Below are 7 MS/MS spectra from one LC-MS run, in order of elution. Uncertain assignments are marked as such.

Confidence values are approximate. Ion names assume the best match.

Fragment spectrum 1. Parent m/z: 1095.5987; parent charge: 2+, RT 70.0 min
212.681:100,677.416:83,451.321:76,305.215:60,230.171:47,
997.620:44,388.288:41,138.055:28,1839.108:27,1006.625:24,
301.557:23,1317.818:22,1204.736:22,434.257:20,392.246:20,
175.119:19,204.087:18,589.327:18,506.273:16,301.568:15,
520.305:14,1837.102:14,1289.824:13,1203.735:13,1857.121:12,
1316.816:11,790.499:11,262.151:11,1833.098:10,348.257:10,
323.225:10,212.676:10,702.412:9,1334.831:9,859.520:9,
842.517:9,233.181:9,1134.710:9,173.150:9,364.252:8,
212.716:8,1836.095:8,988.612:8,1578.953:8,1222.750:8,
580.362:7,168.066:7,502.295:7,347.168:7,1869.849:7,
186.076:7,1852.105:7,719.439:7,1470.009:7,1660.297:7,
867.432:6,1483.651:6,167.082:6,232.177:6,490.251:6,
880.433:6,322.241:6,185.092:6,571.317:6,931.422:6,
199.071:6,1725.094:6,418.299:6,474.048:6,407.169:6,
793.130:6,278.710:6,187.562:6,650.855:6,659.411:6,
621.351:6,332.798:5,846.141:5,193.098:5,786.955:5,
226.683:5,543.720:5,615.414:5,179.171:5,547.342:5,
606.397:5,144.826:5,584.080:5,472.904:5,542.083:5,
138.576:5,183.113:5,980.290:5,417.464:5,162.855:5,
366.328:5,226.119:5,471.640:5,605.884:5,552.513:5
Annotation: 305.215: cleaved tag; 364.252: a1; 392.246: b1; 451.321: y1; 502.295: b2-18; 520.305: b2; 580.362: y2; 589.327: b3-98; 659.411: y3-18; 677.416: y3; 702.412: b4-98; 790.499: y4; 859.520: y5-98; 1134.710: b5-98
Best hit: [TMTpro]-SQS[Phospho]LK[TMTpro]S[Phospho]IPEK[TMTpro] isolated at M+1 [very high, 99%]

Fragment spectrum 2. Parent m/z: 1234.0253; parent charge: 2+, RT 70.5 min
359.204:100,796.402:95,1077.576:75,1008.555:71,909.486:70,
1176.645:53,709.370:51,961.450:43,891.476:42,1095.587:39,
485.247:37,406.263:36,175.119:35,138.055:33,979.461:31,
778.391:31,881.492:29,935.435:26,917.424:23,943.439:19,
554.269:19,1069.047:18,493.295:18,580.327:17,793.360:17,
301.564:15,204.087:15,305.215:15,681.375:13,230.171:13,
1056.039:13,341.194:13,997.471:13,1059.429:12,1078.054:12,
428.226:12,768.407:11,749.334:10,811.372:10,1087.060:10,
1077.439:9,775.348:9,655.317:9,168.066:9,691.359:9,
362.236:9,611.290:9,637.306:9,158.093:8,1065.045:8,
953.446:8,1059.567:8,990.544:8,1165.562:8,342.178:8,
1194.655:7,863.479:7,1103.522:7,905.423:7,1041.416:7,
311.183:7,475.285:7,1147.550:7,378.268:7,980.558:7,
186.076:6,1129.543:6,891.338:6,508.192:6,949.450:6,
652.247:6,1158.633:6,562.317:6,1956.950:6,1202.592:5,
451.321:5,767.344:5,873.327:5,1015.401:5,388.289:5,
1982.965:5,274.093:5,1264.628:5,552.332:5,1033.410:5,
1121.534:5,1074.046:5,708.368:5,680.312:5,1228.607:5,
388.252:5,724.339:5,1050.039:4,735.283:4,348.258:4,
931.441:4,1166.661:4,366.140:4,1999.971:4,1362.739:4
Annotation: 158.093: y1-17; 175.119: y1; 305.215: cleaved tag; 341.194: y3-18; 342.178: y3-17; 359.204: y3; 378.268: a1; 406.263: b1; 428.226: y4-98; 475.285: b2-18; 485.247: y5-98; 493.295: b2; 508.192: y4-18; 552.332: a3; 562.317: b3-18; 580.327: b3; 652.247: y6-18; 681.375: a4; 691.359: b4-18; 709.370: b4; 768.407: a5; 778.391: b5-18; 796.402: b5; 881.492: a6; 891.476: b6-18; 909.486: b6; 980.558: a7; 990.544: b7-18; 1008.555: b7; 1077.576: b8-18; 1095.587: b8; 1166.661: a9; 1176.645: b9-18; 1194.655: b9; 1362.739: b11
Best hit: [TMTpro]-TSSESIVSVPAS[Phospho]S[Phospho]TSGS[Phospho]PSR [low, 45%]; [TMTpro]-TSSESIVSVPASS[Phospho]T[Phospho]SGS[Phospho]PSR [very low, 25%]; [TMTpro]-TSSESIVSVPAS[Phospho]ST[Phospho]SGS[Phospho]PSR [very low, 25%]

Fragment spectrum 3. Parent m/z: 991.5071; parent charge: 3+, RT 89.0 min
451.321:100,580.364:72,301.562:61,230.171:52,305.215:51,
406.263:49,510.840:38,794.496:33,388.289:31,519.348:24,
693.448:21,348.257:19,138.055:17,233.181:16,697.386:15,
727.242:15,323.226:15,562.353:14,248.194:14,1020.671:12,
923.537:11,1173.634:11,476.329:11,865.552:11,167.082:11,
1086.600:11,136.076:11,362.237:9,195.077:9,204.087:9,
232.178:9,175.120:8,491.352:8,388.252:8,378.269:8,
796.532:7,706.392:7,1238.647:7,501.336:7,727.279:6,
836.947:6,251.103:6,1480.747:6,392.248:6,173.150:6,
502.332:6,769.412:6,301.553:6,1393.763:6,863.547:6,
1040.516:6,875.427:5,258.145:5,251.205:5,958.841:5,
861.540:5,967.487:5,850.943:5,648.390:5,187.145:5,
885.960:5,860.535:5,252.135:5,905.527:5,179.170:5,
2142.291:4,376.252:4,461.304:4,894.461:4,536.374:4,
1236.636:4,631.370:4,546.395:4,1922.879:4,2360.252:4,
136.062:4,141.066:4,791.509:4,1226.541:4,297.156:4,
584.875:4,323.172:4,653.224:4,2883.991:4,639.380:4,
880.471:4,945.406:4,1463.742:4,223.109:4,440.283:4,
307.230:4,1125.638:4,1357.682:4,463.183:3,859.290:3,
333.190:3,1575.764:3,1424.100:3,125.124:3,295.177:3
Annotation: 136.076: imm. Y; 223.109: internal YS-28; 251.103: internal YS; 305.215: cleaved tag; 378.269: a1; 406.263: b1; 451.321: y1; 476.329: b3(2+); 491.352: a2; 501.336: b2-18; 510.840: b4-98(2+); 519.348: b2; 546.395: internal IK[+304.2071]; 562.353: y2-18; 580.364: y2; 693.448: y3; 697.386: b7-98(2+); 769.412: b9-98(2+); 794.496: y4; 850.943: b10-98(2+); 894.461: b11-98(2+); 905.527: y5-18; 923.537: y5; 1020.671: b4-98; 1040.516: b13-98(2+); 1086.600: y6; 1173.634: y7; 1393.763: b7-98; 1480.747: y10; 1922.879: y14-98
Best hit: [+304.2071]-TIK[+304.2071]S[+79.9663]PC[+58.0055]DSGYSYETIEK[+304.2071] isolated at M+1 [high, 90%]

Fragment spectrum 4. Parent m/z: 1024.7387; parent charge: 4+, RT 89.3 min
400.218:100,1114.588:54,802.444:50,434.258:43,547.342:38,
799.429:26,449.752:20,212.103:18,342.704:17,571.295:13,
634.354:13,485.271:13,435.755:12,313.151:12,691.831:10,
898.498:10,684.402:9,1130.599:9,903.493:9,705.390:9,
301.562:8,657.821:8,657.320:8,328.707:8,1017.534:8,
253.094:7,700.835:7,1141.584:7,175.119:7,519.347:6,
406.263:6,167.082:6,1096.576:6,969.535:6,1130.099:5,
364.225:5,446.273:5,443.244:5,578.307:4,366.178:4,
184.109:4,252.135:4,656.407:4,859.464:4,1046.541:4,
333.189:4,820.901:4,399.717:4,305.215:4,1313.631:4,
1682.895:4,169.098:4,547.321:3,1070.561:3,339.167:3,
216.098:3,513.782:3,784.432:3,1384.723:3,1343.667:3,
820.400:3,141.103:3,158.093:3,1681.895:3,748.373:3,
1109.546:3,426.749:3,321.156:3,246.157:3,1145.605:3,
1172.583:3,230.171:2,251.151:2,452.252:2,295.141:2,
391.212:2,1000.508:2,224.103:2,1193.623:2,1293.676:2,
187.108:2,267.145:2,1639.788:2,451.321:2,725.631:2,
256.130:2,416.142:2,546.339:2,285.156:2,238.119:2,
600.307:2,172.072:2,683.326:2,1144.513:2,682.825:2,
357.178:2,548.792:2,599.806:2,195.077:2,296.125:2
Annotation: 141.103: internal PA-28; 158.093: y1-17; 169.098: internal PA; 172.072: internal GN; 175.119: y1; 184.109: internal PN-28; 212.103: internal PN; 216.098: internal NT; 238.119: internal GPT-18; 246.157: y2; 251.151: internal IH; 252.135: internal PGP; 253.094: internal HD; 256.130: internal GPT; 285.156: internal LGN; 295.141: internal PNT-18; 305.215: cleaved tag; 313.151: internal PNT; 333.189: y3; 342.704: b3(2+); 357.178: internal TPAS; 366.178: internal IHD; 391.212: b4-18(2+); 400.218: b4(2+); 406.263: a1; 434.258: b1; 443.244: y9-18(2+); 446.273: y4; 449.752: b5(2+); 452.252: y9(2+); 485.271: b6(2+); 513.782: b7(2+); 519.347: a2; 547.321: y5; 547.342: b2; 548.792: y11-18(2+); 571.295: b8(2+); 599.806: b9(2+); 600.307: b9(2+) 13C; 634.354: y6; 656.407: a3; 657.320: b10(2+); 657.821: b10(2+) 13C; 684.402: b3; 691.831: b11-18(2+); 700.835: b11(2+); 705.390: y7; 748.373: b12-18(2+); 784.432: y8-18; 799.429: b4; 802.444: y8; 820.400: b14-98(2+); 820.901: b14-98(2+) 13C; 898.498: b5; 903.493: y9; 969.535: b6; 1000.508: y10-17; 1017.534: y10; 1096.576: y11-18; 1114.588: y11; 1130.099: y23-98(2+); 1130.599: y23-98(2+) 13C; 1141.584: b8; 1313.631: b10; 1384.723: y14; 1639.788: b14-98; 1681.895: y17; 1682.895: y17 13C
Best hit: [TMTpro]-EIHDVAGDGDSLGS[Phospho]PGPTRS[Phospho]PSLGNVPNTPASTISAR isolated at M+2 [low, 45%]; [TMTpro]-EIHDVAGDGDS[Phospho]LGSPGPTRS[Phospho]PSLGNVPNTPASTISAR isolated at M+2 [very low, 30%]; [TMTpro]-EIHDVAGDGDSLGS[Phospho]PGPT[Phospho]RSPSLGNVPNTPASTISAR isolated at M+2 [very low, 10%]; [TMTpro]-EIHDVAGDGDS[Phospho]LGSPGPT[Phospho]RSPSLGNVPNTPASTISAR isolated at M+2 [very low, 5%]

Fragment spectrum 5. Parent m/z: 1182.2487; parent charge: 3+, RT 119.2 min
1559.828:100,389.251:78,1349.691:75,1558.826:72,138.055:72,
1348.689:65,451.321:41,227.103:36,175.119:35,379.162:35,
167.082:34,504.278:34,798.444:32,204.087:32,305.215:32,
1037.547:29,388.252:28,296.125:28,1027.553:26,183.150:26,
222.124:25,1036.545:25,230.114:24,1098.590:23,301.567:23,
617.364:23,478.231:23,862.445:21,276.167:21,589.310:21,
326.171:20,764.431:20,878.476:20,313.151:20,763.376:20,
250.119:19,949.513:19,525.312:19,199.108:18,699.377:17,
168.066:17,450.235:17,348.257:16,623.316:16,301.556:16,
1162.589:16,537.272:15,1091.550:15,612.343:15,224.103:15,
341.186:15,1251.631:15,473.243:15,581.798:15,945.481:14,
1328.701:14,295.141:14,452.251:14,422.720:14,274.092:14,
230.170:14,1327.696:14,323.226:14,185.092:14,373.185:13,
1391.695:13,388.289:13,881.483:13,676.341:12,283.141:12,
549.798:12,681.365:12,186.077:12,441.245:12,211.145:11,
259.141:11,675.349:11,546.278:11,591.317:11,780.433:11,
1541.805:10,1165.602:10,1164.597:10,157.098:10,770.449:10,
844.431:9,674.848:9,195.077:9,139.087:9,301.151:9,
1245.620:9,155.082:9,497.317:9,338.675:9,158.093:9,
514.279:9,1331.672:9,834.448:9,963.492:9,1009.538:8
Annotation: 158.093: y1-17; 175.119: y1; 259.141: y2-17; 276.167: y2; 283.141: internal TQA-18; 295.141: internal PSQ-18; 301.151: internal TQA; 305.215: cleaved tag; 313.151: internal PSQ; 326.171: internal PEV; 338.675: b3(2+); 373.185: b4-18(2+); 389.251: y3; 422.720: b5-18(2+); 452.251: b1; 473.243: b6-18(2+); 504.278: y4; 525.312: b2-64; 537.272: b7-18(2+); 546.278: b7(2+); 581.798: b8(2+); 589.310: b2; 612.343: b3-64; 617.364: y5; 623.316: b9-18(2+); 674.848: y12(2+); 675.349: y12(2+) 13C; 676.341: b3; 699.377: b4-64; 763.376: b4; 764.431: y6; 798.444: b5-64; 834.448: a5; 844.431: b5-18; 862.445: b5; 878.476: y7; 945.481: b6-18; 949.513: y8; 963.492: b6; 1027.553: b7-64; 1036.545: y9; 1037.547: y9 13C; 1091.550: b7; 1098.590: b8-64; 1162.589: b8; 1164.597: y10; 1165.602: y10 13C; 1245.620: b9-18; 1251.631: y11; 1327.696: b10-64; 1328.701: b10-64 13C; 1331.672: y12-17; 1348.689: y12; 1349.691: y12 13C; 1391.695: b10; 1541.805: y14-17; 1558.826: y14; 1559.828: y14 13C
Best hit: [TMTpro]-M[Oxidation]HSSVTQATQTS[Phospho]PEVPLPSQSANFLDITR isolated at M+2 [moderate, 65%]; [TMTpro]-M[Oxidation]HSSVTQAT[Phospho]QTSPEVPLPSQSANFLDITR isolated at M+2 [very low, 20%]; [TMTpro]-M[Oxidation]HSSVTQATQT[Phospho]SPEVPLPSQSANFLDITR isolated at M+2 [very low, 15%]

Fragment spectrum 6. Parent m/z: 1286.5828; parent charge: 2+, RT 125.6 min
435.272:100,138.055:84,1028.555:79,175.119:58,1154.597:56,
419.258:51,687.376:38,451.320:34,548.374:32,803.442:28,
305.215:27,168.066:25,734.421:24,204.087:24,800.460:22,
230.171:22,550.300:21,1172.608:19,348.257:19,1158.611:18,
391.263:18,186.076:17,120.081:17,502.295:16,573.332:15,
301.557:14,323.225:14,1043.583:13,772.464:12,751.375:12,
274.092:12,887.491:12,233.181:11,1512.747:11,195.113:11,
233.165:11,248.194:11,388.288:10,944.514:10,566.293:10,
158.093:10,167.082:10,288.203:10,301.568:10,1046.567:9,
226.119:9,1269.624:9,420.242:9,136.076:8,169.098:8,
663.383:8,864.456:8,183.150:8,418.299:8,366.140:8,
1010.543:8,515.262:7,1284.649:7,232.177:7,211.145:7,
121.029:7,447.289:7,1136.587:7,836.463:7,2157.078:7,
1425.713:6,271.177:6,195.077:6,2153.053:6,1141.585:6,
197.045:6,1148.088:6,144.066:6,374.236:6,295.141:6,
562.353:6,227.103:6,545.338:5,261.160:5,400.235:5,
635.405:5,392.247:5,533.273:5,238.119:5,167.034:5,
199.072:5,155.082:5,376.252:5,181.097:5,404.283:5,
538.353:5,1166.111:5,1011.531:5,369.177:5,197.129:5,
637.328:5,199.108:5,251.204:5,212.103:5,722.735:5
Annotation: 120.081: imm. F; 158.093: y1-17; 175.119: y1; 271.177: y2-17; 288.203: y2; 305.215: cleaved tag; 391.263: a1; 419.258: b1; 435.272: y3; 502.295: b2-64; 533.273: y4-17; 550.300: y4; 566.293: b2; 573.332: b3-64; 637.328: b3; 663.383: y5; 687.376: b4-64; 734.421: y6; 751.375: b4; 800.460: b5-64; 803.442: y7-98; 836.463: a5; 864.456: b5; 1028.555: y9-98; 1172.608: y11-98
Best hit: [TMTpro]-NM[Oxidation]ANLS[Phospho]GVNGSPQS[Phospho]ALDFIR isolated at M+1 [moderate, 65%]; [TMTpro]-NM[Oxidation]ANLS[Phospho]GVNGS[Phospho]PQSALDFIR isolated at M+1 [very low, 15%]; [TMTpro]-NM[Oxidation]ANLSGVN[Deamidated]GS[Phospho]PQS[Phospho]ALDFIR [very low, 15%]

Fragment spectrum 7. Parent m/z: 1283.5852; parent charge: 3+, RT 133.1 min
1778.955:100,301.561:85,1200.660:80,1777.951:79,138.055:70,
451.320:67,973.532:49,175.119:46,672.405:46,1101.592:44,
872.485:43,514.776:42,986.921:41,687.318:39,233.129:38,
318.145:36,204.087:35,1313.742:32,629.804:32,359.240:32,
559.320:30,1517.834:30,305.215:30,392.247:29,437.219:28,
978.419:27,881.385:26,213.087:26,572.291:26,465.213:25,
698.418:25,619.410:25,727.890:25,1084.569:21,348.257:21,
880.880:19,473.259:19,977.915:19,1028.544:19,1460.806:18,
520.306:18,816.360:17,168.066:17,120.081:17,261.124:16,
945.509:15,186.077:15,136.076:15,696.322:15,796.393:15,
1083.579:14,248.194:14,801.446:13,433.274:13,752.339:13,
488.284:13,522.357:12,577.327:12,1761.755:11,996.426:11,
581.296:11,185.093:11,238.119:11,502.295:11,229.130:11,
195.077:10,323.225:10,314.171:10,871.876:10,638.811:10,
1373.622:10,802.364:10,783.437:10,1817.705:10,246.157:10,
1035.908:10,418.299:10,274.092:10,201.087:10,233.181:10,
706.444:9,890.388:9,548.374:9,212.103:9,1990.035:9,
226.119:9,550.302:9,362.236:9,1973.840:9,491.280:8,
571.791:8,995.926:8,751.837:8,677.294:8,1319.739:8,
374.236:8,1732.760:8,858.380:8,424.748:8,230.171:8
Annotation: 120.081: imm. F; 136.076: imm. Y; 175.119: y1; 185.093: internal PD-28; 201.087: internal AE; 213.087: internal PD; 229.130: y2-17; 233.129: internal PY-28; 246.157: y2; 261.124: internal PY; 305.215: cleaved tag; 314.171: internal AEI; 318.145: internal PYG; 359.240: y3; 392.247: b1; 465.213: internal PYGF; 473.259: b6(2+); 488.284: y4; 502.295: b2-18; 514.776: b7-98(2+); 520.306: b2; 559.320: y5; 572.291: b8-98(2+); 577.327: b3; 629.804: b9-98(2+); 672.405: y6; 677.294: internal PDPYGF; 687.318: b10-98(2+); 751.837: b11-98(2+); 752.339: b11-98(2+) 13C; 783.437: y7-18; 801.446: y7; 816.360: b12-98(2+); 872.485: y8; 880.880: b13-98(2+); 881.385: b13-98(2+) 13C; 945.509: b6; 973.532: y9; 986.921: b15-98(2+); 1028.544: b7-98; 1035.908: b15(2+); 1083.579: y10-18; 1084.569: y10-17; 1101.592: y10; 1200.660: y11; 1313.742: y12; 1373.622: b10-98; 1460.806: y13; 1517.834: y14; 1777.951: y16; 1778.955: y16 13C; 1990.035: y18
Best hit: [TMTpro]-SQGPRDT[Phospho]DDDEEEPDPYGFIVQTAEIAEIAR isolated at M+1 [very high, 99%]

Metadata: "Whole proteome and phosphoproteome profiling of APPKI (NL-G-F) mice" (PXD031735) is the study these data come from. The sample originates from Mus musculus. Recorded for this sample: material: brain. For digestion, trypsin was used. Measured on Q Exactive HF (HCD).